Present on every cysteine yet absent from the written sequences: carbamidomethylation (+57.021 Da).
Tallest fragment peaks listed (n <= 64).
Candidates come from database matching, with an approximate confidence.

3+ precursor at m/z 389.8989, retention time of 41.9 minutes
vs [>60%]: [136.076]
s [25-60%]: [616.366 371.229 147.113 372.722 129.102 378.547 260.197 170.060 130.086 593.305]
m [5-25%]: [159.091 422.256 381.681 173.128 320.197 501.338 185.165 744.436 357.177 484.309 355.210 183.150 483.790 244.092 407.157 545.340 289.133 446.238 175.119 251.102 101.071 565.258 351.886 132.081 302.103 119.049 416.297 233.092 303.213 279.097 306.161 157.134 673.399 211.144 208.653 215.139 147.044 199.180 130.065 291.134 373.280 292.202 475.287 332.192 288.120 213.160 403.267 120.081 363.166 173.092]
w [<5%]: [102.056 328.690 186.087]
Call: NPIVAQELKR
Conf.: 90%
PTMs: none | Molecular formula: C51H90N16O15 | Calculated monoisotopic mass: 1166.6772 Da | Mass error: -2.0 ppm | Share of listed intensity explained: 16% | Backbone bonds with an ion: 8 of 9 | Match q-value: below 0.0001 | Protein match: Arsenical resistance operon transcriptional repressor ArsD (BSQ50_12010, A0A3S6R3G6) | Residues: 61-70 | Organism: Liquorilactobacillus nagelii | Residues the ladder does not order: P2-I3
Peak labels: imm. Q (101.071), imm. E (102.056), y1 (175.119), y3++ (208.653), y2 (303.213), y5-NH3++ (328.690), y9+++ (351.886), y6++ (372.722), y3 (416.297), y7++ (422.256), y4 (545.340), y5 (673.399), y6 (744.436)

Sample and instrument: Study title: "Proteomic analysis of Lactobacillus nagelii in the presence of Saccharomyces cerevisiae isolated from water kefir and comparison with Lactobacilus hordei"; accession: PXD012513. Recorded for this sample: organism: Liquorilactobacillus hordei; strain: TMW 1.1822; material: whole culture cells; treatment: none (single culture); time: 10 hour; medium: water kefir medium. Digestion enzyme: trypsin. Instrument and fragmentation method: Q Exactive HF, HCD.